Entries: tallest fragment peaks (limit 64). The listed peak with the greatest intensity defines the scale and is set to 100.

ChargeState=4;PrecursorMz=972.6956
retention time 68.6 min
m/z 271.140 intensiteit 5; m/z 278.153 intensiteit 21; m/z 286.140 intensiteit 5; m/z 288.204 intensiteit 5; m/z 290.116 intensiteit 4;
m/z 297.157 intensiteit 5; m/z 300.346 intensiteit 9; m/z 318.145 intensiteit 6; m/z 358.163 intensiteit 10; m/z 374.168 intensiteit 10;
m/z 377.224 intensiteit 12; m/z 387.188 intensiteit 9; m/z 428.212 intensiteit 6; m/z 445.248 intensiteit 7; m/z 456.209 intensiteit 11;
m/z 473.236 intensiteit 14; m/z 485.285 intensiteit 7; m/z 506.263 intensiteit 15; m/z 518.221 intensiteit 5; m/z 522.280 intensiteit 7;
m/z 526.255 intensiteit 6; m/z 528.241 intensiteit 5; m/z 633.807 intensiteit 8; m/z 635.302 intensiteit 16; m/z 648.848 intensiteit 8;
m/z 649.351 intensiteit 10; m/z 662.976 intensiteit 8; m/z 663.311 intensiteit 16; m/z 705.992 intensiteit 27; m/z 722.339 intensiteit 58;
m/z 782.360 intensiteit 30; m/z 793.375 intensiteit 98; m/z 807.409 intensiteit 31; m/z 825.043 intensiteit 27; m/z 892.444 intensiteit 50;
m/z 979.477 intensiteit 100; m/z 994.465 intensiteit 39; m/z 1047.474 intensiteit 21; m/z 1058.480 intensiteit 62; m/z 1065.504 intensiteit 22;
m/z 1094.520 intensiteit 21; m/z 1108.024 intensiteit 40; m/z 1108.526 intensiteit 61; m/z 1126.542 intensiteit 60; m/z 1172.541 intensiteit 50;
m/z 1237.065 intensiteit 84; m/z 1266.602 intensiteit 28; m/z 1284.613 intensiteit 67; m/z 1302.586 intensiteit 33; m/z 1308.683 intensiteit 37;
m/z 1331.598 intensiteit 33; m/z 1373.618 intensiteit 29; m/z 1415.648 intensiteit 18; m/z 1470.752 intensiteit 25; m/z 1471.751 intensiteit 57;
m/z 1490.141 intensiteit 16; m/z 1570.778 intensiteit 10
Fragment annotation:
* 979.477 = y9
* 793.375 = y7
* 1237.065 = b20++
* 1284.613 = y12
* 1058.480 = b17++
* 1108.526 = y10-H2O
* 1126.542 = y10
* 722.339 = y6
* 1172.541 = b19++
* 892.444 = y8
* 1108.024 = b18++
* 1302.586 = b21++
* 807.409 = b13++
* 1266.602 = y12-H2O
* 825.043 = b20+++
* 705.992 = b17+++
* 278.153 = y2
* 1415.648 = y13
* 663.311 = b16+++ isotope
* 635.302 = y5
* 1490.141 = b25-NH3++
* 506.263 = y4
* 377.224 = y3
* 358.163 = internal EVE
* 387.188 = internal EKE
* 662.976 = b16+++
* 633.807 = y12-H2O++
* 290.116 = internal MGT
Leading candidate: RVAEKELTDRNWDEEDEVEEMGTFSVASEEVMK
Confidence: high
Modified residues: none; Calculated mass: 3886.7513 Da; Protein match: Nuclear pore complex protein Nup50 (Nup50, Q9JIH2); Position in protein: 4-36; Precursor neutral mass: 3886.753 Da; Order not fixed by the main ion series: R1-D13, E14-D16, G22-T23, M32-K33

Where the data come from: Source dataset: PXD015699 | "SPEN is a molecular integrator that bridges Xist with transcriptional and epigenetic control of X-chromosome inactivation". The sample derives from Mus musculus. Sample conditions: material: nuclear extract; extract: GFP-trap immunoprecipitate. Enzyme used for proteolysis: trypsin. Acquired on Q Exactive HF-X with HCD.